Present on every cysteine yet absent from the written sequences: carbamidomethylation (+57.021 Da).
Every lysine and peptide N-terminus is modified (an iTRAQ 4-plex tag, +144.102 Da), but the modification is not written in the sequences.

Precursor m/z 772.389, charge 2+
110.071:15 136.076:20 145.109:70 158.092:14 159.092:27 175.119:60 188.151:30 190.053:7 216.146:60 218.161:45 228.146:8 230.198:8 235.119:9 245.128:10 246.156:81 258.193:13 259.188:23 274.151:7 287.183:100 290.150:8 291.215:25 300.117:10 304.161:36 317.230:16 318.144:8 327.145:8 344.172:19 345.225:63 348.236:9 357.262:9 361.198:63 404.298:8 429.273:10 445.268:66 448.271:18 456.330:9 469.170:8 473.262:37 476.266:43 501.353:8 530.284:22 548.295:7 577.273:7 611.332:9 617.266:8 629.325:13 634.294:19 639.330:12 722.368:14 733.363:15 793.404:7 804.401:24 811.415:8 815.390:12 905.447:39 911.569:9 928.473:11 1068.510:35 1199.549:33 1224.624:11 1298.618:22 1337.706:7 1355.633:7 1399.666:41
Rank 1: TVMYTAVGSEWR
Match probability: 99%
Modifications: only the fixed ones; Chemical formula: C66[13C]3H106N17[15N]O20S; Calculated monoisotopic mass: 1542.7622 Da; Matched intensity: 53%; Bond coverage: 10 of 11; Protein match: Mitochondrial chaperone BCS1 (Bcs1l, Q9CZP5); Position in protein: 166-177; Protein's organism: Mus musculus; Observed mass: 1542.763 Da; Order taken from the database: S9-E10
Fragment ions: Y immonium = 136.076, whole tag = 145.109, y1-NH3 = 158.092, W immonium = 159.092, y1 = 175.119, a1 = 218.161, b1 = 246.156, a2 = 317.230, y2-NH3 = 344.172, b2 = 345.225, y2 = 361.198, a3 = 448.271, b3 = 476.266, y4 = 577.273, a4 = 611.332, y5-NH3 = 617.266, y5 = 634.294, b4 = 639.330, b5-H2O = 722.368, y6 = 733.363, b6-H2O = 793.404, y7 = 804.401, b6 = 811.415, y8 = 905.447, y9 = 1068.510, y10 = 1199.549, y11 = 1298.618

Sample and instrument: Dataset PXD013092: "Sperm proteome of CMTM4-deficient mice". Source organism: Mus musculus. Sample details: material: sperm; itraq mix: Cmtm4 knockout and wild type. Proteins were digested with trypsin. Spectrometer: Q Exactive.